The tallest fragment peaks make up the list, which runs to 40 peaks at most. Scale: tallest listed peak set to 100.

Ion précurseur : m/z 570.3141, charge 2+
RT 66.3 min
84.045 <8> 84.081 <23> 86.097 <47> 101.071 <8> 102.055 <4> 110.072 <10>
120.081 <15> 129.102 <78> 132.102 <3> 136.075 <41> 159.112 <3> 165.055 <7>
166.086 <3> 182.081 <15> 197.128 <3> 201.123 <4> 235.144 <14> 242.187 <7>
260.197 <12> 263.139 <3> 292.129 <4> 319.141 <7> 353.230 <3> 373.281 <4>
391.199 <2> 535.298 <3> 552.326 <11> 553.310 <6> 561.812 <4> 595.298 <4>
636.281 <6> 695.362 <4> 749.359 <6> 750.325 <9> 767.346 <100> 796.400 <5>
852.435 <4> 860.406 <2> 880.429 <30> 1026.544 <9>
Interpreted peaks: y1 132.10; y2 260.20; y3 373.28; b4 595.30; b6 767.35; b7 880.43; y2-H2O 242.19; b6-NH3 750.33; a7 852.44; imm(Q-NH3) 84.05; imm(K-NH3) 84.08; imm(L/I) 86.10; imm(Q) 101.07; imm(F) 120.08; imm(Y) 136.08
Candidates, best first:
1. RYFQGDLKL (0.98)
Modifications: none
Elemental formula: C53H82N14O14
Monoisotopic mass: 1138.6135 Da
Precursor mass error: +0.1 ppm
Bonds covered: 4 of 8
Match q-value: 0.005
Organism: Homo sapiens
Measured neutral mass: 1138.614 Da
Stretches of unproven order: R1-Q4, G5-D6

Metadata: Species sampled: Homo sapiens. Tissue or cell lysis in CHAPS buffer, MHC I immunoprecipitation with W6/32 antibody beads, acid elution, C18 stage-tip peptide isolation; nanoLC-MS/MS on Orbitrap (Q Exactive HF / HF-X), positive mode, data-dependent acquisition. Recorded for this sample: extract: MHC class I immunoprecipitated peptides. Was there a digestion step? No, the peptides were measured without protease treatment.